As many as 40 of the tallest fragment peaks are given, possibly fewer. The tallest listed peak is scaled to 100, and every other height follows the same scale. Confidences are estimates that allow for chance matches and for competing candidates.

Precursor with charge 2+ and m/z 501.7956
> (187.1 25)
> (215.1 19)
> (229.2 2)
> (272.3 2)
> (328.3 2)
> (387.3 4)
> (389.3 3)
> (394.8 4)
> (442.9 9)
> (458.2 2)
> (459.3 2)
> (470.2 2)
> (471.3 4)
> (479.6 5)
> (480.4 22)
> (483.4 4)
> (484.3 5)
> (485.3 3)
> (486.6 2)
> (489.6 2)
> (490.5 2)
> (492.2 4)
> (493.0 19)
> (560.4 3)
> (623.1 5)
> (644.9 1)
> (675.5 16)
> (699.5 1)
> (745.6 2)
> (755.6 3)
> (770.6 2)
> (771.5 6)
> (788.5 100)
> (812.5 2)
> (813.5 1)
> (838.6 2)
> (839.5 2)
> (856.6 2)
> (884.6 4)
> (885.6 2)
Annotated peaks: 389.3 y3 +LEK; 560.4 y4 +K[Carbamyl]; 675.5 y5 +D; 788.5 y6 +I; 394.8 y6²⁺; 215.1 b2 +TI; 328.3 b3 +I; 856.6 b7; 771.5 y6-NH3; 884.6 y7-NH3; 838.6 b7-H2O; 839.5 b7-NH3; 187.1 a2; 493.0 p-H2O²⁺; 885.6 y7-NH3 13C
Assignment: TIIDK[Carbamyl]LEK
Confidence: 90%
Other candidates: -
Modifications: carbamylation on K5 | Formula: C44H79N11O15 | Explained intensity: 69% | Backbone bonds with an ion: 5 of 7 | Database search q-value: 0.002 | Protein: Uncharacterized HTH-type transcriptional regulator YugG (yugG, O05236) | Protein positions: 38-45 | Neutral mass: 1001.577 Da | Order taken from the database: T1-I2, L6-E7

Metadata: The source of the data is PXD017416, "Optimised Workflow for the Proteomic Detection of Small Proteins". The sample was taken from Bacillus subtilis subsp. subtilis str. 168. The sample: strain: 168 trp+; material: cells; extract: Lys-C digest; method: LTQ Orbitrap Elite, CID. Fragmentation type: CID. Fragment masses are of low resolution, good to about 0.5 m/z.